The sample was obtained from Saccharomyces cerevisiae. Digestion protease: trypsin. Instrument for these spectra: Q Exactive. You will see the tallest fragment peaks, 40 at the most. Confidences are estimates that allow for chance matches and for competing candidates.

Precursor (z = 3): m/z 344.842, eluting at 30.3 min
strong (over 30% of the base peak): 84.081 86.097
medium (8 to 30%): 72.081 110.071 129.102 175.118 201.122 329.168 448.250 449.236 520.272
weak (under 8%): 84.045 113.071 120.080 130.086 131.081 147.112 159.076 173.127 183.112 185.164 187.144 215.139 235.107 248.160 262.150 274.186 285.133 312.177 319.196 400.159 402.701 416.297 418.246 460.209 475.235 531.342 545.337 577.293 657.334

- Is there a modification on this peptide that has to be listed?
  The answer is no.

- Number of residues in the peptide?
  Length: 8 residues.

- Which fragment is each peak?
  86.097 is imm(L/I) | 110.071 is imm(H) | 120.080 is imm(F) | 175.118 is y1 | 201.122 is a2 | 285.133 is int. FH | 312.177 is y2 | 329.168 is y5(2+) | 400.159 is int. DFH | 402.701 is y6(2+) | 449.236 is y3 | 460.209 is y7(2+) | 520.272 is y4 | 657.334 is y5

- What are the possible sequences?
  LDFHAHHR (prob. 99%)

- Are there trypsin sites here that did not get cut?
  Missed cleavages: none.

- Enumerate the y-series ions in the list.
  y1, y2, y3, y4, y5, y6 and y7.

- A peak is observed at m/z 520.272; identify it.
  For m/z 520.272, the assignment is y4: the last 4 residues (AHHR), charge 1+.